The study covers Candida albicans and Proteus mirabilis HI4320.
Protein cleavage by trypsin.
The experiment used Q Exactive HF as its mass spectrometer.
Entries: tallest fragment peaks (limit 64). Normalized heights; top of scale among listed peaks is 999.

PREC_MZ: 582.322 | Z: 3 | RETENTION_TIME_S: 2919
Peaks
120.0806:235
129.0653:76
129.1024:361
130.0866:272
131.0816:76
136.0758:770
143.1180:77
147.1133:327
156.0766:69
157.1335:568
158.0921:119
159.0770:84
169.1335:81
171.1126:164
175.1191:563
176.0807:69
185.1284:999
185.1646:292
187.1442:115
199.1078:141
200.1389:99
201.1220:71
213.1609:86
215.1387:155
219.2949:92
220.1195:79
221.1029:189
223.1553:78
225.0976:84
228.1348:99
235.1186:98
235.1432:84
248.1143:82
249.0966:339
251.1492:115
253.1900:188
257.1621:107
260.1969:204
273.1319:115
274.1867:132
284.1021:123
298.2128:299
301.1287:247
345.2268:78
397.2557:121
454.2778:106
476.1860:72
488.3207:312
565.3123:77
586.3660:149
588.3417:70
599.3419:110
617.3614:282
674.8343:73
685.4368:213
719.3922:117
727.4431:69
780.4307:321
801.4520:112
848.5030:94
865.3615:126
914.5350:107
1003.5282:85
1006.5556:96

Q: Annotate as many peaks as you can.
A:
129.10	y(1)-H2O
130.09	y(1)-NH3
147.11	y(1)
157.13	a(2)
185.13	b(2)
260.20	y(2)
298.21	b(3)
397.26	y(3)
454.28	y(4)
565.31	y(5)-NH3
719.39	y(6)

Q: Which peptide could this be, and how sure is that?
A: IALVPTM[+15.9949]GNLHQGHLK (99%)

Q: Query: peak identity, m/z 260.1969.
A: That peak, m/z 260.1969, is y(2): the last 2 residues (LK), charge 1+.